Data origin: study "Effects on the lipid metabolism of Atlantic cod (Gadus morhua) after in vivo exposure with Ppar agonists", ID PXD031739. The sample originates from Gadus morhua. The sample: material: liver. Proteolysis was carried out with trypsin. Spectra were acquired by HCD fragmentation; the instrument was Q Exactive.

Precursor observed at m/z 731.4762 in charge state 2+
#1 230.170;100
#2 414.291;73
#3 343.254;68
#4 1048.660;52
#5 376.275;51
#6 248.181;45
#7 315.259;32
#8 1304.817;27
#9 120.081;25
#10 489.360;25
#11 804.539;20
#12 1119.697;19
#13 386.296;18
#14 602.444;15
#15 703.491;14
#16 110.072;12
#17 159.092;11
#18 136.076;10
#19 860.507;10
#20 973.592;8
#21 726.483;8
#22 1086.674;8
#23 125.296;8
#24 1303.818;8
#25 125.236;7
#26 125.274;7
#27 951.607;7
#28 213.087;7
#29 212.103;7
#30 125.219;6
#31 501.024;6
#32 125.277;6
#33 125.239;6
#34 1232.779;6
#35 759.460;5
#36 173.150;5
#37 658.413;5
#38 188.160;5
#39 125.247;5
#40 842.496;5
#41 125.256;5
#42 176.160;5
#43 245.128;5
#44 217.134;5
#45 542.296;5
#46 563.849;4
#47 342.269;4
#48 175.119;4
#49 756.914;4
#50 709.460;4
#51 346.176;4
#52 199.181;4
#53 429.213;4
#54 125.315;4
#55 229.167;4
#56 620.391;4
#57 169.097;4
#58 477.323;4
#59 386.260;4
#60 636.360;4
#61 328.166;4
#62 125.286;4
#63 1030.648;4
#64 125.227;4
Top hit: (tmt)-LAPFTTLLK(tmt)
Reliability: almost certain, 99%
Other possibilities: none in contention
Mods: a TMT 6/10/11-plex tag on the N-terminus and a TMT 6/10/11-plex tag on K9 | Elemental formula: C65[13C]8H122N12[15N]2O16 | Calculated monoisotopic mass: 1460.9372 Da | Bond coverage: 8 of 8 | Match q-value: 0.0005 | Precursor neutral mass: 1460.938 Da | Order not shown by the fragments: none
Peaks accounted for: y1 (376.275), y2 (489.360), y3 (602.444), y4 (703.491), y5 (804.539), y6 (951.607), y7 (1048.660), y8 (1119.697), b1 (343.254), b2 (414.291), b4 (658.413), b5 (759.460), b6 (860.507), b7 (973.592), b8 (1086.674), y7-H2O (1030.648), b6-H2O (842.496), a1 (315.259), a2 (386.296), int(AP) (169.097), int(PF-CO) (217.134), int(PF) (245.128), int(PFT-H2O) (328.166), int(PFT) (346.176), Imm-F (120.081), intact tag (230.170)